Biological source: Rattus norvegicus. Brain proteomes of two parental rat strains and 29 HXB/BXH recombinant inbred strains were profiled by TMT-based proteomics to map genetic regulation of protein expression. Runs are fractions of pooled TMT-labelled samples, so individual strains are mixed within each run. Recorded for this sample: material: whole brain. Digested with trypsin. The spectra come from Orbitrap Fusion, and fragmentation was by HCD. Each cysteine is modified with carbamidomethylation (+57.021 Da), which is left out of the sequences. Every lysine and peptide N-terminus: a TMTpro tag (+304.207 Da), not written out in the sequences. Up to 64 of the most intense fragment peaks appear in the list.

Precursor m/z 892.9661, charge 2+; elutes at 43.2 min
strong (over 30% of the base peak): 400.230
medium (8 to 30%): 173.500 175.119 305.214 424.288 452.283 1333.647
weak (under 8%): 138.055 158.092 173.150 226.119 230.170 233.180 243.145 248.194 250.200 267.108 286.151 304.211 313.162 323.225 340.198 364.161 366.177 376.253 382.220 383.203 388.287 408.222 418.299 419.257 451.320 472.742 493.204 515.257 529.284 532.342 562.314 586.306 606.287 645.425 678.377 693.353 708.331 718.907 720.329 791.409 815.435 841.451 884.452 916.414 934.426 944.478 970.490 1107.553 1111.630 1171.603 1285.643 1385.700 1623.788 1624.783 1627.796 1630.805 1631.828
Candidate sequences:
- FPEHELNVDPQR (very strong, 99%)
Chemical formula: C73[13C]7H122N20[15N]2O24
Monoisotopic mass: 1783.9178 Da
Mass error: -0.1 ppm
Explained intensity: 73%
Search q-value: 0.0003
Source protein: Hypoxia up-regulated protein 1 (Hyou1, Q63617)
Taxon: Rattus norvegicus
Precursor neutral mass: 1783.918 Da
Interpreted peaks: [(175.119, "y1"), (400.230, "y3"), (515.257, "y4"), (841.451, "y7"), (970.490, "y8"), (1107.553, "y9"), (1333.647, "y11"), (452.283, "b1"), (678.377, "b3"), (815.435, "b4"), (944.478, "b5"), (529.284, "b6^2+"), (1171.603, "b7"), (586.306, "b7^2+"), (1385.700, "b9"), (693.353, "b9^2+"), (158.092, "y1-NH3"), (286.151, "y2-NH3"), (382.220, "y3-H2O"), (383.203, "y3-NH3"), (424.288, "a1"), (884.452, "prec-NH3^2+"), (226.119, "int. PQ"), (267.108, "int. EH"), (364.161, "int. PEH"), (493.204, "int. PEHE"), (606.287, "int. PEHEL"), (720.329, "int. PEHELN"), (305.214, "intact tag")]